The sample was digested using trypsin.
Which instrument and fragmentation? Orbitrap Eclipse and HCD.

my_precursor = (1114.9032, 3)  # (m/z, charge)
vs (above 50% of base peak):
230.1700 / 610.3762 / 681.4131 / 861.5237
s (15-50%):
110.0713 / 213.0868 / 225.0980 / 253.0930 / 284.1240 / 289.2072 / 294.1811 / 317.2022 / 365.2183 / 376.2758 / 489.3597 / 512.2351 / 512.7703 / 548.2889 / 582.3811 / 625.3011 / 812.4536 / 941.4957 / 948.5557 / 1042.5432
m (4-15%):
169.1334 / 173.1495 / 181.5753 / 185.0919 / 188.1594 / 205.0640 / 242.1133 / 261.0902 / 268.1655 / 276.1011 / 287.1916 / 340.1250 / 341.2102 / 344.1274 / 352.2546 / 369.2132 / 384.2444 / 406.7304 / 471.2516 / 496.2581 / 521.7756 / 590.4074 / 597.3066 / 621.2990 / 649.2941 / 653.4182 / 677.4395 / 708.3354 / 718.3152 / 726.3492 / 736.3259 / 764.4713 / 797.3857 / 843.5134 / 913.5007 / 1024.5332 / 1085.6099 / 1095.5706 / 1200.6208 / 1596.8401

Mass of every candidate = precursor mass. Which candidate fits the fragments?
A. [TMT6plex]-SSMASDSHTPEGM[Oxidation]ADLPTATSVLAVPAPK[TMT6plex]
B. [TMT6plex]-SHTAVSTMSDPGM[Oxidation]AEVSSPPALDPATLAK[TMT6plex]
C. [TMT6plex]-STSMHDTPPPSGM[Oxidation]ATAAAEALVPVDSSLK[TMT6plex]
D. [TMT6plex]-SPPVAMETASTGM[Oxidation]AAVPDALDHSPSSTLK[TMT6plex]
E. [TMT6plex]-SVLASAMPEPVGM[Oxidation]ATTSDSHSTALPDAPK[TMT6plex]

The answer is D. Compare the matched b and y ions: 2 for A, 5 for B, 3 for C, 16 for D and 2 for E.

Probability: 0.99
Matched peaks:
110.0713 → imm(H)
185.0919 → int SP
205.0640 → int GM[Oxidation]
213.0868 → int PD
225.0980 → int HS
230.1700 → intact tag
253.0930 → int DH
261.0902 → int ME
268.1655 → int PVA
276.1011 → int GM[Oxidation]A
284.1240 → int PDA
287.1916 → y_3-NH3++
289.2072 → a_1
294.1811 → int PPV
317.2022 → b_1
340.1250 → int DHS
365.2183 → int PPVA
376.2758 → y_1
489.3597 → y_2
496.2581 → int PPVAM
512.2351 → int PDALD
582.3811 → a_4
590.4074 → y_3
610.3762 → b_4
625.3011 → int PPVAME
649.2941 → int PDALDH
653.4182 → a_5
677.4395 → y_4
681.4131 → b_5
764.4713 → y_5
812.4536 → b_6
843.5134 → y_6-H2O
861.5237 → y_6
913.5007 → a_7
941.4957 → b_7
948.5557 → y_7
1024.5332 → b_8-H2O
1042.5432 → b_8
1085.6099 → y_8
1095.5706 → b_9-H2O
1200.6208 → b_10
1596.8401 → y_13